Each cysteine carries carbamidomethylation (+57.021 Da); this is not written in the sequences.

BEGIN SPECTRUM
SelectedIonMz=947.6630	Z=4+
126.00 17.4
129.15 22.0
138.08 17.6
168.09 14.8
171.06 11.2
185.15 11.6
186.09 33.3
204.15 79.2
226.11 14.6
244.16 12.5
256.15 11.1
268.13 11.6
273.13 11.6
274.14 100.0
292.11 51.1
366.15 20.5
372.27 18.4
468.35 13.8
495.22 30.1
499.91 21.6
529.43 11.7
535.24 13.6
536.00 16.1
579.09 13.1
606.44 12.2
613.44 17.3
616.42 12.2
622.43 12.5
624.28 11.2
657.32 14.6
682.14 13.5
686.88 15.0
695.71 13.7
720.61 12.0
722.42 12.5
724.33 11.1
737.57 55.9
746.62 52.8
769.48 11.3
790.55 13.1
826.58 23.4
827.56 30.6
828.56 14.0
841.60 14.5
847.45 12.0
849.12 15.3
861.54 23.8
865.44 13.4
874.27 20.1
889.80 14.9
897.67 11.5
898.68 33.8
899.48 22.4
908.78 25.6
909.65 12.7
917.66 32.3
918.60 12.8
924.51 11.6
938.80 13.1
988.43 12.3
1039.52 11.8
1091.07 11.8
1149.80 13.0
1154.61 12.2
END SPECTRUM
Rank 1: none found
Precursor neutral mass: 3786.623 Da

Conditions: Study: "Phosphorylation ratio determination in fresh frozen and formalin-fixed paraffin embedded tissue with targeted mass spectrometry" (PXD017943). Species sampled: Homo sapiens. Sample details: material: fresh frozen brain tissue; clinical group: normal brain. Which instrument? Orbitrap Fusion Lumos. Fragment tolerance: 0.5 m/z.